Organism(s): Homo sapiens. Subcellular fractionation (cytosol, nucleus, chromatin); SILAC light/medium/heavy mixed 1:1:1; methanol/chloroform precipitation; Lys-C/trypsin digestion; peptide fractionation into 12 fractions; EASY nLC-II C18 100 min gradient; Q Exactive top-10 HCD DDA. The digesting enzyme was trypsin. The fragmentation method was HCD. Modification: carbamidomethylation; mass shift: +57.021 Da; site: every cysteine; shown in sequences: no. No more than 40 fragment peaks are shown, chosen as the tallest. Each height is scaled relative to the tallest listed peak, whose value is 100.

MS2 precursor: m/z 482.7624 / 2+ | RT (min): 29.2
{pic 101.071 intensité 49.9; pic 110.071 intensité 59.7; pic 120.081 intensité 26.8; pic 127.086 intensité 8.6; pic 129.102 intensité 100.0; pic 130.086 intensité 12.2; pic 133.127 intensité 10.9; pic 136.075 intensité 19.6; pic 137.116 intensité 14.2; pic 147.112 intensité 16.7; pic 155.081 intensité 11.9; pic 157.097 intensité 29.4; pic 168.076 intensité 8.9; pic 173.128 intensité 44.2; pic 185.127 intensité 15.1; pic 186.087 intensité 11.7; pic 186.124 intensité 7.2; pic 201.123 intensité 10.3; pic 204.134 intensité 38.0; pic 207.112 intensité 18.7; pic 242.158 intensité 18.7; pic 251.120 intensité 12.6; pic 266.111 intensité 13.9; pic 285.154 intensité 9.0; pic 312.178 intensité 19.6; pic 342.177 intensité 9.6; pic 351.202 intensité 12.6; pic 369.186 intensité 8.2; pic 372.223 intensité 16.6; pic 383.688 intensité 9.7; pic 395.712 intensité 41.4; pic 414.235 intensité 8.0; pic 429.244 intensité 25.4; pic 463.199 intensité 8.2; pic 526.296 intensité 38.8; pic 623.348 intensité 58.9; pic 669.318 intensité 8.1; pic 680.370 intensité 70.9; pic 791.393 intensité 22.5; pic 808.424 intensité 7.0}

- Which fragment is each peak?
  147.112 [y1]; 204.134 [y2]; 372.223 [y4]; 429.244 [y5]; 526.296 [y6]; 623.348 [y7]; 312.178 [y7++]; 680.370 [y8]; 808.424 [y9]; 157.097 [b2]; 285.154 [b3]; 342.177 [b4]; 130.086 [y1-NH3]; 186.124 [y2-H2O]; 129.102 [a2]; 127.086 [GP-CO internal]; 155.081 [GP internal]; 186.087 [QG internal]; 101.071 [imm Q]

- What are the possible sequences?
  GVQGPPGPAGK 99%

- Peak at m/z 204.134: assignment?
  m/z 204.134 corresponds to y2, i.e. the last 2 residues (GK), charge 1+.

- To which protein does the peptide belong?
  Collagen alpha-1(V) chain (COL5A1, P20908), residues 595 to 605.

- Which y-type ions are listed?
  y1, y2, y4, y5, y6, y7, y8 and y9.